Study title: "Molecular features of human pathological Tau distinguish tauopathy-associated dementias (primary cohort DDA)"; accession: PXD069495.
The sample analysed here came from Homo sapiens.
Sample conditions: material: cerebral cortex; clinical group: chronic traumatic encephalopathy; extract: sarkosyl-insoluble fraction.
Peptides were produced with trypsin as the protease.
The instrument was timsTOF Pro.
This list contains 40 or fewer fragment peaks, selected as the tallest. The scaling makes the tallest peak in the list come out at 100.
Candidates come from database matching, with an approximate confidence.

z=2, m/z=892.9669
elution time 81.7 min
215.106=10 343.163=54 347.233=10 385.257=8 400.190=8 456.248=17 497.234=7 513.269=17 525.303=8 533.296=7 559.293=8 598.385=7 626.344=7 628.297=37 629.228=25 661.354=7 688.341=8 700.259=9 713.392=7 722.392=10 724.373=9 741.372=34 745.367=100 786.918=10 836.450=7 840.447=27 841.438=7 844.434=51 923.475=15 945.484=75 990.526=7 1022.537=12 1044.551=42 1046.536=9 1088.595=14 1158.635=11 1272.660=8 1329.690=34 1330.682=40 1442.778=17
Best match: DVQIGDIVTVGEC[+71.0371]RPL
Conf.: 99%
Other possibilities: nothing close
Elemental formula: C76H129N21O26S
Theoretical neutral mass: 1783.9138 Da
Error: +3.0 ppm
Bond coverage: 12 of 15
From protein: Small ribosomal subunit protein uS17 (RPS11, P62280)
Organism: Homo sapiens
Neutral mass: 1783.919 Da
Residues the ladder does not order: D1-V2, R14-L16
Peak assignments:
215.106=10(b2) 343.163=54(b3) 347.233=10(n/a) 385.257=8(y3) 400.190=8(n/a) 456.248=17(b4) 497.234=7(n/a) 513.269=17(b5) 525.303=8(n/a) 533.296=7(n/a) 559.293=8(y4) 598.385=7(n/a) 626.344=7(n/a) 628.297=37(b6) 629.228=25(n/a) 661.354=7(n/a) 688.341=8(y5) 700.259=9(n/a) 713.392=7(n/a) 722.392=10(n/a) 724.373=9(n/a) 741.372=34(b7) 745.367=100(y6) 786.918=10(n/a) 836.450=7(n/a) 840.447=27(b8) 841.438=7(n/a) 844.434=51(y7) 923.475=15(b9-H2O) 945.484=75(y8) 990.526=7(n/a) 1022.537=12(b10-H2O) 1044.551=42(y9) 1046.536=9(n/a) 1088.595=14(n/a) 1158.635=11(n/a) 1272.660=8(y11) 1329.690=34(y12) 1330.682=40(y12 isotope) 1442.778=17(y13)